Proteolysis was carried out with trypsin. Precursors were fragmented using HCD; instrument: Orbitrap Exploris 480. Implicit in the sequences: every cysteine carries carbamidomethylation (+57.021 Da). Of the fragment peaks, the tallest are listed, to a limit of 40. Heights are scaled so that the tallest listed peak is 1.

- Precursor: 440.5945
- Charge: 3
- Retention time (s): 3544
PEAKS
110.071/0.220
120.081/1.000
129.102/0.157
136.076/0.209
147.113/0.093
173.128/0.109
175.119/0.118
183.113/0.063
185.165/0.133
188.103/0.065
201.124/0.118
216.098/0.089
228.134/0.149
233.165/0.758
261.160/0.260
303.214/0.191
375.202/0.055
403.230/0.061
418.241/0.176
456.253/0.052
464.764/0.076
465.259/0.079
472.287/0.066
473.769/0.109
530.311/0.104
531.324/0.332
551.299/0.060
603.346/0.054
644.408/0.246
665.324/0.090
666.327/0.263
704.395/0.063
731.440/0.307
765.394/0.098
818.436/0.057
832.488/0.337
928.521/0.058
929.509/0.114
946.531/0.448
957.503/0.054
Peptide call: LFINTSLIDRK
Confidence in the match: 99%
Molecular formula: C60H102N16O17 | Calculated mass: 1318.7609 Da | Matched intensity: 77% | Cleavages seen: 9 of 10 | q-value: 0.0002 | Neutral mass: 1318.762 Da | Order not fixed by the main ion series: L1-F2
Annotated peaks:
imm F	120.081
y1-18	129.102
y1	147.113
int. SL-28	173.128
int. SL-18	183.113
int. NT-28	188.103
int. SL	201.124
int. NT	216.098
int. IN	228.134
a2	233.165
b2	261.160
y2	303.214
int. FIN	375.202
y3	418.241
y8-18^2+	464.764
y8-17^2+	465.259
y8^2+	473.769
y9^2+	530.311
y4	531.324
y5	644.408
y6	731.440
y7	832.488
y8-18	928.521
y8-17	929.509
y8	946.531